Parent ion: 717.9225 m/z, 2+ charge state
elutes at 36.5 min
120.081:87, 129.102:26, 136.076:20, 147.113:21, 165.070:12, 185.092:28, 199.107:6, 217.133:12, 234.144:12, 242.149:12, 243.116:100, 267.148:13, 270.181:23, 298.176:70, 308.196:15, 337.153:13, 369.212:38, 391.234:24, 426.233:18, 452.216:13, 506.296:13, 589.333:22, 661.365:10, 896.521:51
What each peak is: y1 at 147.113 | y3 at 391.234 | y5 at 589.333 | y8 at 896.521 | b2 at 185.092 | b3 at 298.176 | b4 at 369.212 | b5 at 426.233 | y1-H2O at 129.102 | a3 at 270.181 | internal-PT at 199.107 | internal-LAG at 242.149 | internal-LPP at 308.196 | internal-PPLPT at 506.296 | Imm-F at 120.081
Candidate peptides:
1. [Acetyl]-AALAGLPPLPTPFK | very high, 99%
Modifications: acetylation on the N-terminus
Chemical formula: C70H111N15O17
Bonds covered: 8 of 13
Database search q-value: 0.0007
Source protein: Vesicle trafficking 1 (VTA1, A0A9L0RNQ0)
Order taken from the database: A1-A2, P7-L9, P10-T11, P12-F13

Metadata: The sample originates from Equus caballus. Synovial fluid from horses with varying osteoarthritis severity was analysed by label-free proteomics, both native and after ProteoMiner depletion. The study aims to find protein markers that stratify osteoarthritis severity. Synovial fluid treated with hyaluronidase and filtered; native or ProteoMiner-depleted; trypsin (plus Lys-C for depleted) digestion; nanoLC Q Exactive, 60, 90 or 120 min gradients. The sample: material: synovial fluid; extract: ProteoMiner depleted. Digestion: trypsin. Data acquired on Q Exactive.